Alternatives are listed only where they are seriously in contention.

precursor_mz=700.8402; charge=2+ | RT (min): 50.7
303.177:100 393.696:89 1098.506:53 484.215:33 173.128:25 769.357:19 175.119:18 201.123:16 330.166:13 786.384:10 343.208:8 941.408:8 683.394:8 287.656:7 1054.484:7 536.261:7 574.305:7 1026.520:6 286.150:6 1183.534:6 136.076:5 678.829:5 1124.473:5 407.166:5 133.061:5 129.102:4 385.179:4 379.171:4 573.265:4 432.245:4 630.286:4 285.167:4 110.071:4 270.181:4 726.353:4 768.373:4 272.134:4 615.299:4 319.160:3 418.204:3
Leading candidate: TVELGDPDRDQR (secure)
Modified residues: none
Monoisotopic mass: 1399.6692 Da
Error: -2.4 ppm
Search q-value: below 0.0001
Source protein: Death domain-containing membrane protein NRADD (Nradd, Q8CJ26)
Location: 91-102
Taxon: Mus musculus
Precursor neutral mass: 1399.666 Da
Fragment assignments: 175.119 y1; 303.177 y2; 418.204 y3; 574.305 y4; 786.384 y6; 393.696 y6^2; 536.261 y9^2; 201.123 b2; 330.166 b3; 615.299 b6; 1098.506 b10; 285.167 y2-H2O; 286.150 y2-NH3; 768.373 y6-H2O; 769.357 y6-NH3; 385.179 y6-NH3^2; 941.408 y8-NH3; 1054.484 y9-NH3; 1183.534 y10-NH3; 173.128 a2; 272.134 int. DR; 484.215 int. DPDR

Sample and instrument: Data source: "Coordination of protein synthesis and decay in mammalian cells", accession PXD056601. Species of origin: Mus musculus. Digest: trypsin. The spectra come from Orbitrap Exploris 480, and fragmentation was by HCD.